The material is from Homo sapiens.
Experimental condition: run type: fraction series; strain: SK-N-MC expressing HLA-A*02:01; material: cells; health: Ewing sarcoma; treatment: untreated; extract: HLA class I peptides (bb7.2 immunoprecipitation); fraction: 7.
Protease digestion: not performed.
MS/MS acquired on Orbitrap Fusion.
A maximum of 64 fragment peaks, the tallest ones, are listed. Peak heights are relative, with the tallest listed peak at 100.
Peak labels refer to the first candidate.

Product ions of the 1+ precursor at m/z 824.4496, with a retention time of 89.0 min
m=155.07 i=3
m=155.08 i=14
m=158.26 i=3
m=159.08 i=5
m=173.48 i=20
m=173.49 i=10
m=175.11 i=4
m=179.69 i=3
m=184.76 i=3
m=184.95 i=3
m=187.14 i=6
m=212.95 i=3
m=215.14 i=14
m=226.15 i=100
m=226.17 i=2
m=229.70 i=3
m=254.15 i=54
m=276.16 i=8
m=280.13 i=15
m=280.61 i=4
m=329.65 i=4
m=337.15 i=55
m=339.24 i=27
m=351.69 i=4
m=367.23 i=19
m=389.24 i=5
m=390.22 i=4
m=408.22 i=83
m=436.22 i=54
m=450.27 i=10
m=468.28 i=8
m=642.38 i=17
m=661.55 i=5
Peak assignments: 155.08 a(2) | 175.11 y(2) | 254.15 internal PGV | 276.16 y(3) | 280.13 b(3) | 337.15 b(4) | 367.23 internal PGVI | 389.24 y(4) | 408.22 a(5) | 436.22 b(5) | 468.28 internal PGVIT | 642.38 y(7)
Peptide: [Gln->pyro-Glu]-QAPGVITGV (high, 99%)
Elemental formula: C37H61N9O12 | Mass error: -2.0 ppm | Matched intensity: 59% | Bonds covered: 6 of 8 | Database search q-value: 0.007 | Protein match: Poly(U)-binding-splicing factor PUF60 (PUF60, Q9UHX1) | Organism: Homo sapiens | Neutral mass: 823.442 Da